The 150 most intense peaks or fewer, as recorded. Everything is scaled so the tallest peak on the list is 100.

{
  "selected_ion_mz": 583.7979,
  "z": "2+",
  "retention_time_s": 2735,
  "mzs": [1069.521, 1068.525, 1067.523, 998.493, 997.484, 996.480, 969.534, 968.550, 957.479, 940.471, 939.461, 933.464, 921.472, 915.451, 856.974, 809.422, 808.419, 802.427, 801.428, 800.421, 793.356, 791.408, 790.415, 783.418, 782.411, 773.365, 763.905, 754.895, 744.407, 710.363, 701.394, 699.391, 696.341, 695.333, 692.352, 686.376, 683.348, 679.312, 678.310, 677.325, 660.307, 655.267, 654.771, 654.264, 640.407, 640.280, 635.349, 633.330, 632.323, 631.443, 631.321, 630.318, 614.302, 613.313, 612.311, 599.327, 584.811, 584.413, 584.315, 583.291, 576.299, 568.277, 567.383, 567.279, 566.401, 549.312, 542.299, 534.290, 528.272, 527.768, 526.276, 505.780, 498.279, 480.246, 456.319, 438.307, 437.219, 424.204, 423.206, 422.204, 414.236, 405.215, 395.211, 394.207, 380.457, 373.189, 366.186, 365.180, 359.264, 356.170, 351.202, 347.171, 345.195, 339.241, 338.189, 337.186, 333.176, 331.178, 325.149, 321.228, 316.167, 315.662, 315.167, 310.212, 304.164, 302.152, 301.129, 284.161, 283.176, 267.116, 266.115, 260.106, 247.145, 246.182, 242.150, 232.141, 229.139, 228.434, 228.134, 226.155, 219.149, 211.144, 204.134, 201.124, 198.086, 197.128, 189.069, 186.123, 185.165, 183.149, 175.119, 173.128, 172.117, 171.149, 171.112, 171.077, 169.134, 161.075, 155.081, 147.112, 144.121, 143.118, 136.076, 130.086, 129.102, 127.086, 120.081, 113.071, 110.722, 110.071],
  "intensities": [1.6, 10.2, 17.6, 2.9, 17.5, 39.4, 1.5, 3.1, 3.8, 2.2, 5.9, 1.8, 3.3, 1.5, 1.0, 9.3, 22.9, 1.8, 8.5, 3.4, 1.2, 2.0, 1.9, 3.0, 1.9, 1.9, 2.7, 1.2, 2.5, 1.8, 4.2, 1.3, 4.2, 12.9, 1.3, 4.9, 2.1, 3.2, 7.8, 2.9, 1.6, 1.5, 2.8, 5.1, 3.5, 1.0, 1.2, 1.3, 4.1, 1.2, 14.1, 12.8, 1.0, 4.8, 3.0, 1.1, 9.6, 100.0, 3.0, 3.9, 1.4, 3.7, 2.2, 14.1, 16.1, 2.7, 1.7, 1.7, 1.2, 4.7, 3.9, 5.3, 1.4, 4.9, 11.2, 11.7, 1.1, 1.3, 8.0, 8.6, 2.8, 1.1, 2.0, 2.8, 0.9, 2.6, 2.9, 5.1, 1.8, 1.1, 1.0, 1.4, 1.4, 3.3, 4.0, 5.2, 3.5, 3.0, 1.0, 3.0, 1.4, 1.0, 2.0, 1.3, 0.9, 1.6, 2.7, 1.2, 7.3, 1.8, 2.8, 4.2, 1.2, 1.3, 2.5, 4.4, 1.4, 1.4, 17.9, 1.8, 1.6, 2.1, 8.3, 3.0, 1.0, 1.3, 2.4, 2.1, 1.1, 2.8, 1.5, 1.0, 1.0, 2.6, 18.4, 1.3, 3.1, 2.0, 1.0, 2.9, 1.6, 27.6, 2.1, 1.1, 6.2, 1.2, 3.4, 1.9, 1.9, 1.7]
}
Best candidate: VAGMLQSFEGK
Assignment confidence: 99%
Formula: C51H83N13O16S; Intensity explained: 40%; Bonds covered: 10 of 10; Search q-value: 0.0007; Protein: NADH-ubiquinone oxidoreductase 75 kDa subunit, mitochondrial (Ndufs1, Q66HF1); Protein positions: 326-336; Organism: Rattus norvegicus; Precursor neutral mass: 1165.581 Da
Fragment matches: 147.112 y1 | 204.134 y2 | 333.176 y3 | 480.246 y4 | 567.279 y5 | 695.333 y6 | 808.419 y7 | 939.461 y8 | 996.480 y9 | 1067.523 y10 | 171.112 b2 | 228.134 b3 | 129.102 y1-H2O | 130.086 y1-NH3 | 186.123 y2-H2O | 315.167 y3-H2O | 677.325 y6-H2O | 678.310 y6-NH3 | 790.415 y7-H2O | 143.118 a2 | 161.075 int(GM-CO) | 189.069 int(GM) | 242.150 int(LQ) | 260.106 int(AGM) | 302.152 int(GML) | 373.189 int(MLQ) | 120.081 imm F | 144.121 a2 13C | 172.117 b2 13C | 229.139 b3 13C | 679.312 y6-NH3 13C | 696.341 y6 13C | 809.422 y7 13C | 940.471 y8 13C | 997.484 y9 13C | 998.493 y9 13C2 | 1068.525 y10 13C | 1069.521 y10 13C2

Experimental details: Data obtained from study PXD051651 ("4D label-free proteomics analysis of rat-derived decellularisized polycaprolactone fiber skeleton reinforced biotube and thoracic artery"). The biological source of the sample is Rattus norvegicus. Conditions of this sample: material: decellularized polycaprolactone fiber reinforced biotube. Digestion was done with trypsin. Peptides were fragmented with HCD and the spectra were recorded on Orbitrap Fusion.